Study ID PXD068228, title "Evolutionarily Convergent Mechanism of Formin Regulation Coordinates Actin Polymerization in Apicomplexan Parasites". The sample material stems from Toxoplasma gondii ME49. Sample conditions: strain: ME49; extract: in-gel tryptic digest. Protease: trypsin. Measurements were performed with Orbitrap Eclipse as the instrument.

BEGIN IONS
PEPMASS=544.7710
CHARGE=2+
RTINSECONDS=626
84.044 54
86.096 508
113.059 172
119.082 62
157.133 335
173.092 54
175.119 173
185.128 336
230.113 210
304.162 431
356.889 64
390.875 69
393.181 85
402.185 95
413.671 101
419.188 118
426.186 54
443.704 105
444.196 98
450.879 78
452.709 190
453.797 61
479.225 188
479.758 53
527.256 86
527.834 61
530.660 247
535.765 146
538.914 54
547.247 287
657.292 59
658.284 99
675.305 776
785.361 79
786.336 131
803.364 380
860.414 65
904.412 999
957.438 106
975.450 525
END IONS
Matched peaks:
175.119 y1
304.162 y2
419.188 y3
547.247 y4
675.305 y5
803.364 y6
402.185 y6^2
904.412 y7
452.709 y7^2
975.450 y8
185.128 b2
657.292 y5-H2O
658.284 y5-NH3
786.336 y6-NH3
393.181 y6-H2O^2
443.704 y7-H2O^2
444.196 y7-NH3^2
957.438 y8-H2O
479.225 y8-H2O^2
157.133 a2
535.765 parent-H2O^2
173.092 internal-AT
230.113 internal-TQ
84.044 imm. E-H2O
86.096 imm. L/I
Call: IATQQQDER 99%
Modifications: none; Matched intensity: 83%; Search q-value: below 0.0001; Source protein: Uncharacterized protein (TGME49_266080, S8EZ69); Species: Toxoplasma gondii